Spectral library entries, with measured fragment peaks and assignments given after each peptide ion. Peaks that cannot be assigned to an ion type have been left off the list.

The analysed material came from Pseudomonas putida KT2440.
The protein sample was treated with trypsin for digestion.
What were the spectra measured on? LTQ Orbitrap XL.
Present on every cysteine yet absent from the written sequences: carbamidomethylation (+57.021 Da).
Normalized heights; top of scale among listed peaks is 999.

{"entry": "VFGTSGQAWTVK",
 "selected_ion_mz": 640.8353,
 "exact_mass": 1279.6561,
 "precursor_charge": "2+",
 "mzs": [120.081,129.102,147.112,205.097,219.149,247.143,304.164,347.230,480.254,508.759,533.308,582.295,604.344,789.429,876.453,977.493,1016.511,1034.522,1181.589],
 "intensities": [750,38,103,37,999,286,81,94,14,59,61,92,61,132,222,57,62,616,60],
 "annotation": ["imm. F","y1-H2O","y1","int(FG)","a2","b2","b3","y3","y9-H2O 2+","y10-H2O 2+","y4","y11-H2O 2+","y5","y7","y8","y9","y10-H2O","y10","y11"]}
Certainty: confident